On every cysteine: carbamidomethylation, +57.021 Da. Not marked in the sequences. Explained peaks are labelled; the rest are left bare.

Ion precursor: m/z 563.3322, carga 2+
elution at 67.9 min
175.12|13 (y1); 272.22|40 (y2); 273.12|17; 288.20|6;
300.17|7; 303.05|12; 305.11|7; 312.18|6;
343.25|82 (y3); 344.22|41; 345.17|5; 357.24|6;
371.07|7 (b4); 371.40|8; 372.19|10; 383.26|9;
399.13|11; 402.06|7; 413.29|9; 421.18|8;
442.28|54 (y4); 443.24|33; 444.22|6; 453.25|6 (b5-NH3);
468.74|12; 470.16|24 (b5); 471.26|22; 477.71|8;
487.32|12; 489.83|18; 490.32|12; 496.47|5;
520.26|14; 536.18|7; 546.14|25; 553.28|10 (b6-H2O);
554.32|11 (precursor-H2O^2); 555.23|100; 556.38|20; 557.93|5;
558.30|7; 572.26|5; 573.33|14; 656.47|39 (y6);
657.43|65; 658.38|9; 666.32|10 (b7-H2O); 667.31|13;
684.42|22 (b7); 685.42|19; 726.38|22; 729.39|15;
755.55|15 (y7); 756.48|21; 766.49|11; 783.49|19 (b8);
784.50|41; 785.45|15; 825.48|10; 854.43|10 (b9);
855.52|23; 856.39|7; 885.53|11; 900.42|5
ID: LGAEVTLVAPR [confident, 99%]
Chemical formula: C50H88N14O15
Calculated mass: 1124.6554 Da
Cleavages seen: 6 of 10
From protein: Mercuric reductase (AB1Y20_007102, A0AB34J2A8)
Residues: 211-221
Species: Prymnesium parvum
Observed mass: 1124.650 Da
Order taken from the database: L1-E4, T6-L7

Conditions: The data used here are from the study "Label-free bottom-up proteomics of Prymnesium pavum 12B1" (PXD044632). Species of origin: Prymnesium parvum. Lyophilized cells lysed in urea/SDS buffer, sonicated, reduced (DTT), alkylated (IAA), trypsin digested; nanoLC C18 (150 mm) 183-min gradient, Orbitrap Fusion positive mode, data-dependent HCD with ion-trap MS2. Digestion protease: trypsin. The measurements used Orbitrap Fusion as the mass spectrometer and CID for fragmentation. Low-resolution MS/MS; allow 0.5 m/z on fragment masses.